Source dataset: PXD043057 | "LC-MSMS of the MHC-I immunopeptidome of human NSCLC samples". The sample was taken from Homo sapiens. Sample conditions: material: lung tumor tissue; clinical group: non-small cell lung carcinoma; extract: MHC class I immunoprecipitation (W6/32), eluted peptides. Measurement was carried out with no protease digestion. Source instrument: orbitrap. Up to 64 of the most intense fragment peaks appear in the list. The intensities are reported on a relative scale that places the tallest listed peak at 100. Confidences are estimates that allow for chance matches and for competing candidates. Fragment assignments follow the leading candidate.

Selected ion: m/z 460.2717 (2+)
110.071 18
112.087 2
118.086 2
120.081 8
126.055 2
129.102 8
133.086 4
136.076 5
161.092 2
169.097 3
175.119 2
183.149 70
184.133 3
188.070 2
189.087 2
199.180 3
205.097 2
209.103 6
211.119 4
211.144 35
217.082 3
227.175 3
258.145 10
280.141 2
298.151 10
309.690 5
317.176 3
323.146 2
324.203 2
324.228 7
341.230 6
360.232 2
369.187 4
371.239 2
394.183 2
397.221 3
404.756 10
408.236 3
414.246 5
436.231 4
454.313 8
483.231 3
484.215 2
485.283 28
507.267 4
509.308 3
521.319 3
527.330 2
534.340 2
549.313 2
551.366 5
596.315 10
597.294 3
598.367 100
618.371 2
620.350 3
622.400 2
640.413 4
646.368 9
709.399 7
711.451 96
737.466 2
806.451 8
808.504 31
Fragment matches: y2 +AA 161.092; y3 +H 298.151; y4 +A 369.187; y5 +N 483.231; y6 +L 596.315; y7 +L 709.399; y8 +P 806.451; b2 +LP 211.144; b3 +L 324.228; y3-H2O 280.141; a2 183.149; int(NAH) 323.146; int(NAHA) 394.183; int(LNAH) 436.231; int(PLLNA) 509.308; int(PLLNAH) 646.368; imm. H 110.071
Assignment: LPLLNAHAA
Estimated confidence: almost certain, 99%
Chemical formula: C42H70N12O11
Theoretical neutral mass: 918.5287 Da
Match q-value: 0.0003
Protein: SPATS2-like protein (SPATS2L, Q9NUQ6)
Organism: Homo sapiens